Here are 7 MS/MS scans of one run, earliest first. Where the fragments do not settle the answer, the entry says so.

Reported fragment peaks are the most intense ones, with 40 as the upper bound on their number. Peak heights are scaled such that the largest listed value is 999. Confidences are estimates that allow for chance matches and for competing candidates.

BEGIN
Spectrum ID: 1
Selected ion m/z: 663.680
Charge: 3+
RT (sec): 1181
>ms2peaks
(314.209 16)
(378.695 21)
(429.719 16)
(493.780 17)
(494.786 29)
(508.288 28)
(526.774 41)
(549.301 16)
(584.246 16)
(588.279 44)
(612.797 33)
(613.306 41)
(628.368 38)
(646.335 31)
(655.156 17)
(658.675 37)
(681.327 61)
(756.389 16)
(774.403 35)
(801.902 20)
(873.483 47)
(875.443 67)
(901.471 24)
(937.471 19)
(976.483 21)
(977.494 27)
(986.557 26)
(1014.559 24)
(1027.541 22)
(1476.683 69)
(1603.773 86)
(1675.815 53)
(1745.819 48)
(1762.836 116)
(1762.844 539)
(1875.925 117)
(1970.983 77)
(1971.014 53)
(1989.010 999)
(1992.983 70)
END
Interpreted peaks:
parent 1989.010
y16 1762.844
y17 1875.925
y13 1476.683
y12 2+ 681.327
y15 1675.815
y16-NH3 1745.819
y9 2+ 526.774
b6 628.368
y11 2+ 612.797
b9 937.471
b3 314.209
Top candidate: IISAKDHGDSFRTLESGR
Conf.: fairly confident
Likely co-fragmented peptide: SGTRKEELLTTQEELQK, charge 3, m/z 664.02; its peaks: y5 646.335, y7 875.443, b8 901.471, b9 1014.559

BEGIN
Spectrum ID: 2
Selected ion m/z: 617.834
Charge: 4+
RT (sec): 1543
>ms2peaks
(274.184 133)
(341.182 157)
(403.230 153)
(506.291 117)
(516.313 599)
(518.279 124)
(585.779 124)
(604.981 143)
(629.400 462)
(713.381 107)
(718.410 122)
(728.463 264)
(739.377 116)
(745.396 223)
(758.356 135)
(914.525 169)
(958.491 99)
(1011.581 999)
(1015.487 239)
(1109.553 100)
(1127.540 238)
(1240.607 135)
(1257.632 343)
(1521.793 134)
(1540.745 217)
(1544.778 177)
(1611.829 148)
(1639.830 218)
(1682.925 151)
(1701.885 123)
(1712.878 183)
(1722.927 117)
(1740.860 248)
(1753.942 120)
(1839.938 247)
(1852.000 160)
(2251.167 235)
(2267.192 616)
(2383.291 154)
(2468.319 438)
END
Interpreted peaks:
y9 1011.581
y4 516.313
y5 629.400
parent 2468.319
y6 728.463
b15 1740.860
b16 1839.938
y19-NH3 2251.167
a15 1712.878
y8 914.525
y16-H2O 1852.000
PDK internal 341.182
y3 403.230
b14 1611.829
y2 274.184
y9 2+ 506.291
y15 1722.927
b8 958.491
Top candidate: SLNQRFPDKENKPGEVILEVR
Conf.: confident

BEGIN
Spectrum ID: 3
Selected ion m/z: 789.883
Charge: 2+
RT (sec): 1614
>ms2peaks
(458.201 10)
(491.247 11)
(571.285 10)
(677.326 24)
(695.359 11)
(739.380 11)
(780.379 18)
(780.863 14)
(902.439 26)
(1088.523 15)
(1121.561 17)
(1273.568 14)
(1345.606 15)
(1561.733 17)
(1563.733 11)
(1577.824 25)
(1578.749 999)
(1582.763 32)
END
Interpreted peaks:
parent 1578.749
b8 902.439
y6 677.326
y10 1121.561
b9 1088.523
b12 1345.606
y5 491.247
b7 739.380
b4 458.201
b5 571.285
Top candidate: REGDLPAYWADASK
Conf.: fairly confident

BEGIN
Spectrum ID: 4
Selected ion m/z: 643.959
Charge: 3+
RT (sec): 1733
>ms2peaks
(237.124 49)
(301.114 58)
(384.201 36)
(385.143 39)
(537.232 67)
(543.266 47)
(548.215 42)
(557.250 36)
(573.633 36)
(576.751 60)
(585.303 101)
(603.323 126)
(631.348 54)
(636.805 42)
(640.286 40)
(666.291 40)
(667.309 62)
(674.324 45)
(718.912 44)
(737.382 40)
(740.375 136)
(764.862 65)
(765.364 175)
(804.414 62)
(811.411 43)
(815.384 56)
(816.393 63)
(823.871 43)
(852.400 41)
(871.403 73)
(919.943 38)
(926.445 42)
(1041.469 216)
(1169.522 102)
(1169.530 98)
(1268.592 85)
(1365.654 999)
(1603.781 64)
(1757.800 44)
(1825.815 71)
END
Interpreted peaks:
y11 1365.654
y8 1041.469
y5 740.375
y4 603.323
y4-H2O 585.303
y9 1169.530
y10 1268.592
b8-H2O 871.403
y12 2+ 764.862
y9-NH3 2+ 576.751
b3 301.114
y13 2+ 815.384
y11-H2O 2+ 674.324
y6 811.411
y7 926.445
Top candidate: NGETYPVQDDAHWLER
Conf.: confident

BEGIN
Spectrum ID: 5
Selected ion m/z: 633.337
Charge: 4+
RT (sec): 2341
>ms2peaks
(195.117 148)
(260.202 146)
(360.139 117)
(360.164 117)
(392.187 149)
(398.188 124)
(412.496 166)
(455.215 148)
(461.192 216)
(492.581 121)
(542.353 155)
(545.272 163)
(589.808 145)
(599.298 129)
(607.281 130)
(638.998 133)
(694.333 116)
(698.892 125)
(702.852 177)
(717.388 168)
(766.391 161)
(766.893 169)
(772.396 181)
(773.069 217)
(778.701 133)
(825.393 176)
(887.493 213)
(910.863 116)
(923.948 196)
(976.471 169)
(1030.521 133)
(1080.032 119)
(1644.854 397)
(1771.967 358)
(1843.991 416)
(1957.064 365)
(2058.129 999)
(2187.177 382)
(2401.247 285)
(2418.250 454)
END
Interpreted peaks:
y19 2058.129
y17 1843.991
y15 1644.854
y20 2187.177
y18 1957.064
y14 2+ isotope 766.893
y9 976.471
y14 2+ 766.391
b4-H2O 455.215
TEE internal 360.139
Top candidate: ITEETLAKLQDLAKEC[+57.0215]DLAGAIK
Conf.: fairly confident

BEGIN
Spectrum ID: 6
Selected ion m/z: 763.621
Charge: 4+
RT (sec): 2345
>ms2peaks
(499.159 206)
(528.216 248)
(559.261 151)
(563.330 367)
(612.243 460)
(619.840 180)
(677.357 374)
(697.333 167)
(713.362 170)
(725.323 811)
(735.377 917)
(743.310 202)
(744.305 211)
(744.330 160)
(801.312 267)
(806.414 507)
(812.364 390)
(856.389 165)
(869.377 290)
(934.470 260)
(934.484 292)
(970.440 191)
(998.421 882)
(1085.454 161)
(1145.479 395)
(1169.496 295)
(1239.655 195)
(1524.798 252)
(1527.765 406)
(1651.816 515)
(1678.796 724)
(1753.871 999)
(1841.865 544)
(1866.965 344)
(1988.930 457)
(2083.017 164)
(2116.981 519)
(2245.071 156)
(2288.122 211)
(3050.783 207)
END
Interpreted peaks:
y16 1753.871
y12 2+ 677.357
y17 1866.965
y11 2+ 619.840
y19 2083.017
Top candidate: FAHSNGQLNDTLTEVADGTLRDLGHDVR
Conf.: tentative

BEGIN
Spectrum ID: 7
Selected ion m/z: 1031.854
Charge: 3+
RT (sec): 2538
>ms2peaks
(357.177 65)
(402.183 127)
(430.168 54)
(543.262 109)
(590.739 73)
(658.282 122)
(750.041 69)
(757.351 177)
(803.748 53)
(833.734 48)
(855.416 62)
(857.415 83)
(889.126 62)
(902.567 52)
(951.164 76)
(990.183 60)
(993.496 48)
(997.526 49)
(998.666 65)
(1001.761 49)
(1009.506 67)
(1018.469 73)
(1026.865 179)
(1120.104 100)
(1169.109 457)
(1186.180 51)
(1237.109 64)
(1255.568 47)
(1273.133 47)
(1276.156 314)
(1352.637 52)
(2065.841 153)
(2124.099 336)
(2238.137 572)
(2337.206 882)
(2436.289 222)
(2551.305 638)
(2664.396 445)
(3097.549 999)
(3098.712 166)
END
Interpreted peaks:
y22 2337.206
y24 2551.305
y21 2238.137
y22 2+ 1169.109
y25 2664.396
y20 2124.099
y24 2+ 1276.156
y23 2436.289
b7 757.351
b6 658.282
b5 543.262
y8-NH3 857.415
b4 430.168
Top candidate: GDAWIDVVNPATEAVISRIPDGQAEDARK
Conf.: tentative

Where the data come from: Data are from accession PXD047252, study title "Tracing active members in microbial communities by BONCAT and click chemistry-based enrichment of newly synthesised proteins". The study's record names Saccharomyces cerevisiae and Escherichia coli str. K-12 substr. W3110. The study develops a workflow to enrich newly synthesised proteins labelled by BONCAT (azidohomoalanine) using click chemistry and streptavidin affinity capture for metaproteomics. It was tested on a mixture of AHA-labelled E. coli shifted from glucose to lactose and unlabelled yeast. It was then applied to a laboratory biogas reactor community shifted from glucose to ethanol. Sample conditions: extract: newly synthesised protein eluate (amino acid-blocked streptavidin beads). The proteins underwent trypsin digestion. The instrument used was Bruker Daltonics timsTOF series.